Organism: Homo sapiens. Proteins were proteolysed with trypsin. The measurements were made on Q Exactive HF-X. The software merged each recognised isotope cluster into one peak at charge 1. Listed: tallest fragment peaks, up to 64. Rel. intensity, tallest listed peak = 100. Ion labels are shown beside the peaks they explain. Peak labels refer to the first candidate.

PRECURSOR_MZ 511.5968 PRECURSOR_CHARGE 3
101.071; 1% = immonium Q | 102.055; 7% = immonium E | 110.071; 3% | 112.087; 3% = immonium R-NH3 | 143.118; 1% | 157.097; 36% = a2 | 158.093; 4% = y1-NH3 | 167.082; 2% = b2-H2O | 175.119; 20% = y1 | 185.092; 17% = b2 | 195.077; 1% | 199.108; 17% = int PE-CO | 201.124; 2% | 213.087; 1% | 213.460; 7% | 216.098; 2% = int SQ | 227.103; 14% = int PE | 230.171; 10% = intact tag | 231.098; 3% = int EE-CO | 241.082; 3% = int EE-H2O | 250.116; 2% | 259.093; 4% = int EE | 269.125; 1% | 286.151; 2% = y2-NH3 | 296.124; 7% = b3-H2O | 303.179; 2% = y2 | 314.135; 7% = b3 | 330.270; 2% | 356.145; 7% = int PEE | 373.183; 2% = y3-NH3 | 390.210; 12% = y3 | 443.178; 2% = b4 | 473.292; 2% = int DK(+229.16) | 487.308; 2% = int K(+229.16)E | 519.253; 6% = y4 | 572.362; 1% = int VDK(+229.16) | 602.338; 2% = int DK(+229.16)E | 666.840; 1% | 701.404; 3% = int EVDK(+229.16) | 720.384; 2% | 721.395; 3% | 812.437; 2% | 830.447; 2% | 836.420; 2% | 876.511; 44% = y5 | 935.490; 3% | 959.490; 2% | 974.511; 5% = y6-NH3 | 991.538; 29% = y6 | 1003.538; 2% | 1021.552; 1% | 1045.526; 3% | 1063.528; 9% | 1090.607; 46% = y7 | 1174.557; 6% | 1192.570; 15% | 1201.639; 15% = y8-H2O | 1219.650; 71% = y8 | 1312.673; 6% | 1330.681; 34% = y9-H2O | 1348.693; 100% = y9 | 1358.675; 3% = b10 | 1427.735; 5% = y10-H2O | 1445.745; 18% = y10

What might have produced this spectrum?
1. SPEEVDK(+229.16)ESQR (0.99)

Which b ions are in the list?
b2, b3, b4 and b10.

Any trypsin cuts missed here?
1, located after K7.

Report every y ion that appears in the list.
y1, y2, y3, y4, y5, y6, y7, y8, y9 and y10.

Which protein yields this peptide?
Nestin (NES, P48681), residues 905 to 915.